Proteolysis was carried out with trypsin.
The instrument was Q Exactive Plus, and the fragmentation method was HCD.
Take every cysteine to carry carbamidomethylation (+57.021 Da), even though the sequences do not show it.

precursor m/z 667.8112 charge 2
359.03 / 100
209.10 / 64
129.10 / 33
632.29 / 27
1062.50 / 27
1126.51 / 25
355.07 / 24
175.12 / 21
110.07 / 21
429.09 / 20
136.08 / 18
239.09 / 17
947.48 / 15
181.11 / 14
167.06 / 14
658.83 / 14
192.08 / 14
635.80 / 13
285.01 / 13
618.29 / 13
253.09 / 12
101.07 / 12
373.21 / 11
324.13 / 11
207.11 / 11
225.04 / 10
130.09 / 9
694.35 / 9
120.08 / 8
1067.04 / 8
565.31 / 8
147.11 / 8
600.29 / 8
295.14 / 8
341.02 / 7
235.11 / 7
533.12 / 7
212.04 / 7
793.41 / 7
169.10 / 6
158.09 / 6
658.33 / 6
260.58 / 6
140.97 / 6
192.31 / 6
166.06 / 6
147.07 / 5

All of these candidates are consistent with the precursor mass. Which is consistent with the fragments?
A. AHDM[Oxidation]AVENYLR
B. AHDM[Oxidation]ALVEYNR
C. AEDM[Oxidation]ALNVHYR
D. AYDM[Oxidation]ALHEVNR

AHDM[Oxidation]AVENYLR, candidate A. b and y ions matched to peaks: 8 for A, 6 for B, 2 for C and 3 for D.

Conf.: 99%
Identified fragments: y1 (175.12); y4 (565.31); y5 (694.35); y6 (793.41); y9 (1126.51); y10²⁺ (632.29); b2 (209.10); b3 (324.13); y1-NH3 (158.09); y10-CH4SO²⁺ (600.29); a2 (181.11); H immonium (110.07); Y immonium (136.08)